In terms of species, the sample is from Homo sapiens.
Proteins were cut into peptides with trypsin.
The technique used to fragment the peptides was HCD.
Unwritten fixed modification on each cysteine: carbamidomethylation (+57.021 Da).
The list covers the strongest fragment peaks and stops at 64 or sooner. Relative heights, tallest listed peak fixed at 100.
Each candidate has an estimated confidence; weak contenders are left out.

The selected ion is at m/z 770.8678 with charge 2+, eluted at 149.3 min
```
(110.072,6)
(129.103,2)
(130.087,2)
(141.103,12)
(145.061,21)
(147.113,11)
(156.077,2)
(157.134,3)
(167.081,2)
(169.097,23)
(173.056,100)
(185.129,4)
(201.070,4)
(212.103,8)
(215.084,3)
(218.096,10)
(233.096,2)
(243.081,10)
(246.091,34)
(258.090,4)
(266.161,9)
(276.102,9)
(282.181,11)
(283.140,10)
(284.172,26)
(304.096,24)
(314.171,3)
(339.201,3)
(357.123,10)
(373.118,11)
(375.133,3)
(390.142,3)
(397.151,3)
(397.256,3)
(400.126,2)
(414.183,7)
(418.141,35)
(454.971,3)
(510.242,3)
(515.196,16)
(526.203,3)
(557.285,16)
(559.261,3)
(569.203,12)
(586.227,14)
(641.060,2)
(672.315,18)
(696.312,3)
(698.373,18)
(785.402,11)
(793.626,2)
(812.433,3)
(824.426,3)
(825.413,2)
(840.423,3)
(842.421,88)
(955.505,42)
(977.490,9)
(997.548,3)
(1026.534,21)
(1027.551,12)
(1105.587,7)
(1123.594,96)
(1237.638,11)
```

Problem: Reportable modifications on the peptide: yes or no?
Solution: Yes, the peptide carries carbamylation on the N-terminus.

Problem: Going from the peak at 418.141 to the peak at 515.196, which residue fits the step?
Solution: The two peaks differ by 97.055; this matches proline (P), residue mass 97.053.

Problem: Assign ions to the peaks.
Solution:
ion	m/z
y(1)	147.113
y(2)	284.172
y(3)	397.256
y(4)	557.285
y(5)	672.315
y(6)	785.402
y(7)	842.421
y(8)	955.505
y(9)	1026.534
y(10)	1123.594
y(11)	1237.638
b(1)	173.056
b(2)	304.096
b(3)	418.141
b(4)	515.196
b(5)	586.227
y(1)-H2O	129.103
y(1)-NH3	130.087
y(2)-H2O	266.161
y(10)-H2O	1105.587
b(3)-H2O	400.126
b(5)-NH3	569.203
a(1)	145.061
a(2)	276.102
a(3)	390.142
internal-PA-CO	141.103
internal-AL-CO	157.134
internal-PA	169.097
internal-AL	185.129
internal-NP	212.103
internal-MN-CO	218.096
internal-MN	246.091
internal-PAL	282.181
internal-NPA	283.140
internal-PALG	339.201
internal-MNPA	414.183
immonium H	110.072

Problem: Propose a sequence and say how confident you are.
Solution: (carb)-EMNPALGIDCLHK (very high, 99%)

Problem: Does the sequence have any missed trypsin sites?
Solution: No.